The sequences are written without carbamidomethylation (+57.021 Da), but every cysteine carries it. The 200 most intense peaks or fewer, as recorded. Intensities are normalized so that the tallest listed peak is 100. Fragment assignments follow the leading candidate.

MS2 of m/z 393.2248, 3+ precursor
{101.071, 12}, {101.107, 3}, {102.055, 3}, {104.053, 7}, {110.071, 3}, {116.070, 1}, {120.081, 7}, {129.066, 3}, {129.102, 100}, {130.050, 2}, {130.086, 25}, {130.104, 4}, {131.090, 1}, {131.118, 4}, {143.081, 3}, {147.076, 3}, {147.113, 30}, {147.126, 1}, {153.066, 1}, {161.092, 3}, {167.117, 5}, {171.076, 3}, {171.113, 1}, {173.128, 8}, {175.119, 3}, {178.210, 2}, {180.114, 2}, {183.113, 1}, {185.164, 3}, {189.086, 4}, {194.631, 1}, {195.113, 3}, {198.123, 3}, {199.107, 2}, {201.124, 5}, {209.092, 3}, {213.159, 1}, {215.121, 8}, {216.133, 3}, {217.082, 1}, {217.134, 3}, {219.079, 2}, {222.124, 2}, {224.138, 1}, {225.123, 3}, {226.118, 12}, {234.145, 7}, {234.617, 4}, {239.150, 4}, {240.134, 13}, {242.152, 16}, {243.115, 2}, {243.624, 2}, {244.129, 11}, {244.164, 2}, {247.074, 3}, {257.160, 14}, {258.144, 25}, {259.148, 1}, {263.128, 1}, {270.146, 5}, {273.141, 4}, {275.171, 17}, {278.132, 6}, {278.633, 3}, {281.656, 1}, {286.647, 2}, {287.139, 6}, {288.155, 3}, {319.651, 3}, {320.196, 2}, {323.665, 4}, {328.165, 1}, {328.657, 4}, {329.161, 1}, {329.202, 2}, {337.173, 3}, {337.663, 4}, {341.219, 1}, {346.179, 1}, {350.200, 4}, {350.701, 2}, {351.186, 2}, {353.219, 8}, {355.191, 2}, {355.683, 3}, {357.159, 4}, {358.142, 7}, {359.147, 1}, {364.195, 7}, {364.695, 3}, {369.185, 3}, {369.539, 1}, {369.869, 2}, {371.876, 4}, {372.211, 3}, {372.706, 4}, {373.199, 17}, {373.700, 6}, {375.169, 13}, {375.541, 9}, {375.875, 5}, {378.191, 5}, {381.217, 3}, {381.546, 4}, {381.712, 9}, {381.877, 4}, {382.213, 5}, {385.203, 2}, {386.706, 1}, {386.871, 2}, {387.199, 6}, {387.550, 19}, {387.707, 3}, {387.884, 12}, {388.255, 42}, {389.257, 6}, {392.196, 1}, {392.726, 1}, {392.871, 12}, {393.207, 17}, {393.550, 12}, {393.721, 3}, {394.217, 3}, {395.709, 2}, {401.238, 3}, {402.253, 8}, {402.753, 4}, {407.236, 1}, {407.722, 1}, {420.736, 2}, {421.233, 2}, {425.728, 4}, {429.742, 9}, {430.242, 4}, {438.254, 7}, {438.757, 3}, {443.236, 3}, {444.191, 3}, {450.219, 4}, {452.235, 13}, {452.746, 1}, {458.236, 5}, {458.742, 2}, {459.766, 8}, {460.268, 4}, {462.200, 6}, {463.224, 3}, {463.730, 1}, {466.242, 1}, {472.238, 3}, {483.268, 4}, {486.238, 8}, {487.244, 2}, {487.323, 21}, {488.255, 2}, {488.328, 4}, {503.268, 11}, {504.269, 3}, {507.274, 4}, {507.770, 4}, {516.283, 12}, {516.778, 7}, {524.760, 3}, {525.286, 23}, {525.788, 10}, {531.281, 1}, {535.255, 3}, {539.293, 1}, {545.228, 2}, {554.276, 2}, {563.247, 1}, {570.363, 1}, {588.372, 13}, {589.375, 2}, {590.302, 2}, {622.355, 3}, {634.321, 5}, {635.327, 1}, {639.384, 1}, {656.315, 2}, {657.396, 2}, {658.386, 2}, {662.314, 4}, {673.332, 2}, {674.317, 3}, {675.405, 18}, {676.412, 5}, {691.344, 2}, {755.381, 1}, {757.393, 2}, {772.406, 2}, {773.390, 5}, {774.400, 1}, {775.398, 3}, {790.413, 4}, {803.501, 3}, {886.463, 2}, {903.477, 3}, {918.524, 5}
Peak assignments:
* 147.113 = y1
* 275.171 = y2
* 388.255 = y3
* 194.631 = y3++
* 487.323 = y4
* 244.164 = y4++
* 588.372 = y5
* 675.405 = y6
* 803.501 = y7
* 402.253 = y7++
* 918.524 = y8
* 459.766 = y8++
* 525.286 = y9++
* 375.169 = b3
* 503.268 = b4
* 590.302 = b5
* 691.344 = b6
* 346.179 = b6++
* 790.413 = b7
* 395.709 = b7++
* 516.283 = b9++
* 129.102 = y1-H2O
* 130.086 = y1-NH3
* 257.160 = y2-H2O
* 258.144 = y2-NH3
* 570.363 = y5-H2O
* 657.396 = y6-H2O
* 658.386 = y6-NH3
* 329.202 = y6-H2O++
* 516.778 = y9-NH3++
* 243.115 = b2-NH3
* 357.159 = b3-H2O
* 358.142 = b3-NH3
* 486.238 = b4-NH3
* 243.624 = b4-NH3++
* 286.647 = b5-H2O++
* 287.139 = b5-NH3++
* 673.332 = b6-H2O
* 674.317 = b6-NH3
* 337.173 = b6-H2O++
* 337.663 = b6-NH3++
* 772.406 = b7-H2O
* 773.390 = b7-NH3
* 386.706 = b7-H2O++
* 387.199 = b7-NH3++
* 886.463 = b8-NH3
* 507.274 = b9-H2O++
* 507.770 = b9-NH3++
* 101.107 = a1
* 387.550 = parent-NH3+++
* 161.092 = int ST-CO
* 171.076 = int ST-H2O
* 173.128 = int TV-CO
* 183.113 = int TV-H2O
* 185.164 = int VL-CO
* 189.086 = int ST
* 198.123 = int KS-H2O
* 201.124 = int TV
* 213.159 = int VL
* 216.133 = int KS
* 219.079 = int MD-CO
* 242.152 = int LQ
* 244.129 = int DK
* 247.074 = int MD
* 270.146 = int STV-H2O
* 288.155 = int STV
* 341.219 = int VLQ
* 401.238 = int STVL
* 462.200 = int MDKS
* 101.071 = immonium Q
* 104.053 = immonium M
* 130.104 = y1-H2O M+1
* 131.090 = y1-NH3 M+1
* 259.148 = y2-NH3 M+1
* 359.147 = b3-NH3 M+1
* 387.707 = b7-NH3++ M+1
* 387.884 = parent-NH3+++ M+1
* 389.257 = y3 M+1
* 402.753 = y7++ M+1
* 460.268 = y8++ M+1
* 487.244 = b4-NH3 M+1
* 488.328 = y4 M+1
* 504.269 = b4 M+1
* 525.788 = y9++ M+1
* 589.375 = y5 M+1
* 676.412 = y6 M+1
* 774.400 = b7-NH3 M+1
Call: KMDKSTVLQK (prob. 99%)
Molecular formula: C50H92N14O16S
Explained intensity: 61%
Backbone bonds with an ion: 9 of 9
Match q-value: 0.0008

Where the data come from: Spectra were acquired by HCD fragmentation; the instrument was Orbitrap Fusion ETD. Sample: chemically synthesised peptides.